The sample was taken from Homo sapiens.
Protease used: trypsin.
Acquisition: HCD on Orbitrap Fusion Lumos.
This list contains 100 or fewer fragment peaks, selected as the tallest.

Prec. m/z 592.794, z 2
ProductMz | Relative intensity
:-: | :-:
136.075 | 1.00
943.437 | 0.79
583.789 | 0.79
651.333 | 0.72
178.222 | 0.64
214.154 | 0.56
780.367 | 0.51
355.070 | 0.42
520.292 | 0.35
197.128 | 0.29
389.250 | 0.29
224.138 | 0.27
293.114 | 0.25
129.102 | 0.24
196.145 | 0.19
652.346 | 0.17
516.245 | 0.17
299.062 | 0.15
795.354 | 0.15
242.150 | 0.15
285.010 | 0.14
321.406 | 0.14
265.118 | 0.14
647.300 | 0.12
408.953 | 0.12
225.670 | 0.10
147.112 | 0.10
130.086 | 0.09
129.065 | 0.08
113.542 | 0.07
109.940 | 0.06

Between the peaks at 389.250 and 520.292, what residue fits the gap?
The two peaks differ by 131.042; this matches methionine (M), residue mass 131.040.

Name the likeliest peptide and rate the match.
QLYEMMK[+114.0429]K
Conf.: 99%

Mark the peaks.
147.112 (y1) | 389.250 (y2) | 520.292 (y3) | 651.333 (y4) | 780.367 (y5) | 943.437 (y6) | 242.150 (b2) | 129.102 (y1-H2O) | 130.086 (y1-NH3) | 224.138 (b2-H2O) | 516.245 (b4-H2O) | 214.154 (a2) | 583.789 (prec-H2O^2+) | 265.118 (internal YE-CO) | 293.114 (internal YE) | 136.075 (immonium Y)